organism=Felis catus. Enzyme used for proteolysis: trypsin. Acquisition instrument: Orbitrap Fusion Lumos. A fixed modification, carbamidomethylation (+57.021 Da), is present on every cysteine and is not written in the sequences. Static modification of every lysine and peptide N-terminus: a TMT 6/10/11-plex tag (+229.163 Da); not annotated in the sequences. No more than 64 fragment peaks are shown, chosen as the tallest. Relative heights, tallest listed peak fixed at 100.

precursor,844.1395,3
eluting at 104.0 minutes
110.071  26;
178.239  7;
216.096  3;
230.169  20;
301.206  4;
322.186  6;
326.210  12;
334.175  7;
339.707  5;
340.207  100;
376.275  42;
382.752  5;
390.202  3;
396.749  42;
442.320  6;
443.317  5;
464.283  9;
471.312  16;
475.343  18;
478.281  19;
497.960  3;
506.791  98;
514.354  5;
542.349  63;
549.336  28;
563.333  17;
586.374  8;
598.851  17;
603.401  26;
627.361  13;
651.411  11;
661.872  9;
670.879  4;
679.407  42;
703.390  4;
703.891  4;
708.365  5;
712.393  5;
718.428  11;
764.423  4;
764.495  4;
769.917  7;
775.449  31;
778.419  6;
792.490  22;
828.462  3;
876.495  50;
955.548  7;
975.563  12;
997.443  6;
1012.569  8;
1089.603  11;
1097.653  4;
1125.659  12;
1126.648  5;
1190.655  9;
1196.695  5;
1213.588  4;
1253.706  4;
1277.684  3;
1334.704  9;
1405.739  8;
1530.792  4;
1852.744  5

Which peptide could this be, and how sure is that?
AGIAHLYGIAGSTNVTGDQVK (confidence 99%)

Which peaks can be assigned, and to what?
b5++ = 340.207; b8++ = 506.791; b4+ = 542.349; y6+ = 876.495; b6++ = 396.749; b5+ = 679.407; y1+ = 376.275; y5+ = 775.449; y3+ = 603.401; immonium H = 110.071; b6+ = 792.490; whole tag = 230.169; b7++ = 478.281; y2+ = 475.343; b9++ = 563.333; b10++ = 598.851; b3+ = 471.312; b11++ = 627.361; y7+ = 975.563; b9+ = 1125.659; y4+ = 718.428; y8+ = 1089.603; a5+ = 651.411; y11+ = 1334.704; y9+ = 1190.655; b12-H2O++ = 661.872; b8+ = 1012.569; y3-NH3+ = 586.374; y12+ = 1405.739; b7+ = 955.548; internal LYG = 334.175; internal IAH = 322.186; b14++ = 778.419; a4+ = 514.354; b13-H2O++ = 712.393; a3+ = 443.317; b10+ = 1196.695; b12++ = 670.879; b11+ = 1253.706; b1+ = 301.206; a6+ = 764.495; y10+ = 1277.684; internal TN = 216.096

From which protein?
Fructose-1,6-bisphosphatase 1 (FBP1, A0ABI7WF20), residues 52 to 72.

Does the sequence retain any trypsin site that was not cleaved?
Missed cleavages: none.

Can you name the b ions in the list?
b1, b3, b4, b5, b6, b7, b8, b9, b10, b11, b12 and b14.

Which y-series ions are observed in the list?
y1, y2, y3, y4, y5, y6, y7, y8, y9, y10, y11 and y12.